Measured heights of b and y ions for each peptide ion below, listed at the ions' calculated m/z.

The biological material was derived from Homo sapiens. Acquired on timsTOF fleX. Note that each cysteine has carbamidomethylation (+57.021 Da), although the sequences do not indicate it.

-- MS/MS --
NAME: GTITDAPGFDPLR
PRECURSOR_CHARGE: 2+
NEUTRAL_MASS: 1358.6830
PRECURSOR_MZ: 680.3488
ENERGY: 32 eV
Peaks
1) Ion at 272.160, int. 17 = b3
2) Ion at 373.208, int. 48 = b4
3) Ion at 500.283, int. 27 = y4
4) Ion at 559.272, int. 52 = b6
5) Ion at 656.325, int. 13 = b7
6) Ion at 704.373, int. 16 = y6
7) Ion at 801.425, int. 100 = y7
8) Ion at 872.462, int. 17 = y8
9) Ion at 975.442, int. 16 = b10
10) Ion at 987.489, int. 20 = y9
11) Ion at 1088.537, int. 71 = y10
12) Ion at 1201.621, int. 10 = y11

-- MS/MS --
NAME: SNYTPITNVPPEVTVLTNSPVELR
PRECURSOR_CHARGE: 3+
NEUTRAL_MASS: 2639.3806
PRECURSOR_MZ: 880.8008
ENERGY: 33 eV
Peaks
1) Ion at 466.193, int. 9 = b4
2) Ion at 563.246, int. 81 = b5
3) Ion at 613.367, int. 64 = y5
4) Ion at 614.848, int. 63 = y11 2+
5) Ion at 664.383, int. 36 = y12 2+
6) Ion at 676.330, int. 26 = b6
7) Ion at 700.399, int. 60 = y6
8) Ion at 777.378, int. 91 = b7
9) Ion at 814.442, int. 89 = y7
10) Ion at 825.957, int. 61 = y15 2+
11) Ion at 891.421, int. 64 = b8
12) Ion at 915.489, int. 69 = y8
13) Ion at 983.036, int. 100 = y18 2+
14) Ion at 990.489, int. 53 = b9
15) Ion at 1028.573, int. 57 = y9
16) Ion at 1087.542, int. 9 = b10
17) Ion at 1088.105, int. 49 = y20 2+
18) Ion at 1127.642, int. 63 = y10

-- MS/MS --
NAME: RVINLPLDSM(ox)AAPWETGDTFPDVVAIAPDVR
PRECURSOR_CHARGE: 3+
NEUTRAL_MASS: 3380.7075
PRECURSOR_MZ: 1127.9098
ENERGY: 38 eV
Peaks
1) Ion at 486.267, int. 84 = y4
2) Ion at 557.304, int. 100 = y5
3) Ion at 649.350, int. 47 = b12 2+
4) Ion at 649.859, int. 61 = y12 2+
5) Ion at 670.388, int. 53 = y6
6) Ion at 741.425, int. 33 = y7
7) Ion at 806.525, int. 55 = b7
8) Ion at 840.494, int. 36 = y8
9) Ion at 855.438, int. 32 = b15 2+
10) Ion at 901.452, int. 49 = y17 2+
11) Ion at 905.961, int. 58 = b16 2+
12) Ion at 921.552, int. 30 = b8
13) Ion at 1042.510, int. 51 = b19 2+
14) Ion at 1043.018, int. 45 = y19 2+
15) Ion at 1114.055, int. 43 = y21 2+
16) Ion at 1116.044, int. 44 = b20 2+
17) Ion at 1151.642, int. 16 = y11
18) Ion at 1226.656, int. 32 = b11
19) Ion at 1231.089, int. 42 = y23 2+
20) Ion at 1271.618, int. 14 = b23 2+
21) Ion at 1298.710, int. 7 = y12
22) Ion at 1321.152, int. 57 = b24 2+
23) Ion at 1356.671, int. 38 = b25 2+
24) Ion at 1413.213, int. 30 = b26 2+
25) Ion at 1448.731, int. 39 = b27 2+
26) Ion at 1450.213, int. 45 = y27 2+